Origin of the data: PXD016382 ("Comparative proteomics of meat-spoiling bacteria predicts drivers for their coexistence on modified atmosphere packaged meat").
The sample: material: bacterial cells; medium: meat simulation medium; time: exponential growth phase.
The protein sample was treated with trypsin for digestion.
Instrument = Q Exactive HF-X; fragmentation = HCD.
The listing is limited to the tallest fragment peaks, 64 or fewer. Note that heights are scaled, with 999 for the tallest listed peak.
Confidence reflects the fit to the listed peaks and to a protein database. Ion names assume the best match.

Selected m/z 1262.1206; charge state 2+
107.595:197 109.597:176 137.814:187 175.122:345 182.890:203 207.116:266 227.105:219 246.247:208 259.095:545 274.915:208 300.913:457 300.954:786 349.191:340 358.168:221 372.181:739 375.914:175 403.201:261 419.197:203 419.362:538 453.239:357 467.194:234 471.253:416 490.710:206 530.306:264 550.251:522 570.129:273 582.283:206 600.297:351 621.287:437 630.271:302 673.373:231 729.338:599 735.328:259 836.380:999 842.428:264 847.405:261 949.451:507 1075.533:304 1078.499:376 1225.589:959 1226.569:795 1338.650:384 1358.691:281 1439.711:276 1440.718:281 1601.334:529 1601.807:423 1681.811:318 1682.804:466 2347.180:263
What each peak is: 175.122 y1, 550.251 y4, 621.287 y5, 735.328 y6, 836.380 y7, 949.451 y8, 1078.499 y9, 1225.589 y10, 1338.650 y11, 1439.711 y12, 1681.811 y14, 259.095 b2, 372.181 b3, 471.253 b4, 600.297 b5, 729.338 b6, 842.428 b7, 453.239 b4-H2O, 582.283 b5-H2O, 358.168 internal VEE, 1440.718 y12 iso1, 1682.804 y14 iso1
Candidates, best first:
1. EEIVEEINQTIFEITNANM(ox)NR (confident, 99%)
Chemical formula: C106H171N29O40S; Calculated monoisotopic mass: 2522.1959 Da; Precursor mass error: +12.2 ppm; Explained intensity: 53%; Bond coverage: 16 of 20; Precursor neutral mass: 2522.227 Da; Residues whose order the peaks leave open: N8-Q9, N18-N20